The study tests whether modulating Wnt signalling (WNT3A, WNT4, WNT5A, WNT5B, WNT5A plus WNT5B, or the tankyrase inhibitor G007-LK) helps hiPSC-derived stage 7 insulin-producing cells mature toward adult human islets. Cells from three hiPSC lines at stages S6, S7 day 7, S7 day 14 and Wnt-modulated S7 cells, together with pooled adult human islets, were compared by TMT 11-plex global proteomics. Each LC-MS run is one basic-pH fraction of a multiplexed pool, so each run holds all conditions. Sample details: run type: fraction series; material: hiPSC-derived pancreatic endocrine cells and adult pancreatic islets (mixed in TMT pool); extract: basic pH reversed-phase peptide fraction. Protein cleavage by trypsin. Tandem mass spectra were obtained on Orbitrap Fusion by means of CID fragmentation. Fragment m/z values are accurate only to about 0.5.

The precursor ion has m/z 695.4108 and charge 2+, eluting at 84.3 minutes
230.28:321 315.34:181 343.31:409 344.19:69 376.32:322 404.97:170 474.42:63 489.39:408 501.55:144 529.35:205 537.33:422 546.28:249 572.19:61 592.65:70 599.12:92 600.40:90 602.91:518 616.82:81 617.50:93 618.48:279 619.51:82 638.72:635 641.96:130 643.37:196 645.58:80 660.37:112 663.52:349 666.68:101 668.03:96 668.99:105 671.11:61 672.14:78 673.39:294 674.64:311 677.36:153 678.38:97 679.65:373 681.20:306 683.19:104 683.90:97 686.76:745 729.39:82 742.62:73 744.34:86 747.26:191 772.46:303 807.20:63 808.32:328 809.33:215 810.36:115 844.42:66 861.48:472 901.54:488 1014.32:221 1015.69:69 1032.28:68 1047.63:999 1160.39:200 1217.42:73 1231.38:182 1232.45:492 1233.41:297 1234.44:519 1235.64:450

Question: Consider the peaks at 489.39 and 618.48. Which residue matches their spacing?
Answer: Difference 129.09, in line with glutamate (E) (residue mass 129.04).

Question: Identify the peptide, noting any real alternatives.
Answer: (+229.16)-LWNEELK(+229.16) (confidence 99%)

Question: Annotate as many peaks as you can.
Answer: 376.32: y1; 489.39: y2; 618.48: y3; 861.48: y5; 1047.63: y6; 343.31: b1; 529.35: b2; 643.37: b3; 772.46: b4; 901.54: b5; 600.40: y3-H2O; 729.39: y4-H2O; 844.42: y5-NH3; 315.34: a1; 686.76: parent-H2O++; 619.51: y3 isotope

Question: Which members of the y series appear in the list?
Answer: y1, y2, y3, y5 and y6.